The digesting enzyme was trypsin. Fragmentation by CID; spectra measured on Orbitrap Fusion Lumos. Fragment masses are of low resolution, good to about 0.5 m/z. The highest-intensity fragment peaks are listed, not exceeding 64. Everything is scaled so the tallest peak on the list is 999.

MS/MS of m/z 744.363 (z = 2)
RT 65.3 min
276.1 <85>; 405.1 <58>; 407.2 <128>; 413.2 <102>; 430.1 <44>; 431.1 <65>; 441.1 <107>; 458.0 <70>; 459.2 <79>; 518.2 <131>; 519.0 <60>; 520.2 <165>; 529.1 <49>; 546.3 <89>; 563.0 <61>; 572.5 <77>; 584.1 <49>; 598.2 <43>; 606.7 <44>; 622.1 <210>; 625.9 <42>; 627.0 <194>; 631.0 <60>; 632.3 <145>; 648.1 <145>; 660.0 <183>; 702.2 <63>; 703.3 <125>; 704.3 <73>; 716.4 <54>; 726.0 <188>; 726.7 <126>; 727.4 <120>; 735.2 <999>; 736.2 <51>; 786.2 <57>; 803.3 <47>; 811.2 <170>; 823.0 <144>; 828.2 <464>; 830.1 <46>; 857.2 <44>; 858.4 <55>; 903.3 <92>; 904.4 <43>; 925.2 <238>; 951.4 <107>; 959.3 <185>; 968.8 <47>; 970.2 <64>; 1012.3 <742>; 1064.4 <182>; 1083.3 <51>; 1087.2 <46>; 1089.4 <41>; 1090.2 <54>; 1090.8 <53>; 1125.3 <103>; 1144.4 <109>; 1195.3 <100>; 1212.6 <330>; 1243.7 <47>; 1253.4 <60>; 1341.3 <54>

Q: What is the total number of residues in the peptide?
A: Residues: 12.

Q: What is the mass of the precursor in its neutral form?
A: Taking the proton mass 1.00728 off the m/z and then multiplying by 2 gives 1486.711 Da.

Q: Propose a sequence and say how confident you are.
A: QFSISNYQLMEK
Match confidence: 0.99

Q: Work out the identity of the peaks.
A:
  407.2 y3
  520.2 y4
  648.1 y5
  811.2 y6
  925.2 y7
  1012.3 y8
  1125.3 y9
  1212.6 y10
  606.7 y10²⁺
  563.0 b5
  631.0 y5-NH3
  458.0 b4-H2O
  459.2 b4-NH3
  660.0 b6-NH3
  1064.4 b9-NH3
  276.1 y2 or b2
  1195.3 b10-NH3 or y10-NH3
  735.2 prec-H2O²⁺